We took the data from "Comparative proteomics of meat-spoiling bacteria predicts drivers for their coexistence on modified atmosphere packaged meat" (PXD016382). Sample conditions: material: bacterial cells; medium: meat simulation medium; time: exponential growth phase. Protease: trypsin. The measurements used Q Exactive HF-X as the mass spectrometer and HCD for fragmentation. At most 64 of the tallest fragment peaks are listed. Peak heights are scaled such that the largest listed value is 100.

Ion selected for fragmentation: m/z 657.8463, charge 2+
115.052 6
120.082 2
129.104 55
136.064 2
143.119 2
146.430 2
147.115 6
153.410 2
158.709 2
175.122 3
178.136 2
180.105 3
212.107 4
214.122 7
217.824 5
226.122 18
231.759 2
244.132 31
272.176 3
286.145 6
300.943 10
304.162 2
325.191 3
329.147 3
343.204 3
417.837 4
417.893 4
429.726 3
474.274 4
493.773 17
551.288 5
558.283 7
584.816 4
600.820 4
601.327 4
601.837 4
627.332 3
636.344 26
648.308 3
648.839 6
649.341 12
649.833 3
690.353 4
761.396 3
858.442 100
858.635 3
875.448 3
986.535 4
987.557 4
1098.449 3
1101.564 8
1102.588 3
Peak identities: 115.052 (b1), 175.122 (y1), 214.122 (b2), 244.132 (internal-DK), 272.176 (y2), 329.147 (b3), 343.204 (internal-VDK), 429.726 (y8^2), 474.274 (y4), 493.773 (y9^2), 551.288 (y10^2), 600.820 (y11^2), 601.327 (y11^2 iso1), 648.839 (precursor-18^2), 690.353 (y6), 761.396 (y7), 858.442 (y8), 986.535 (y9), 1101.564 (y10)
Sequence: (+43.01)-AVDKPASETTPR (prob. 85%)
Modified residues: carbamylation on the N-terminus | Elemental formula: C54H91N17O21 | Theoretical neutral mass: 1313.6575 Da | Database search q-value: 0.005 | Residues whose order the peaks leave open: S7-E8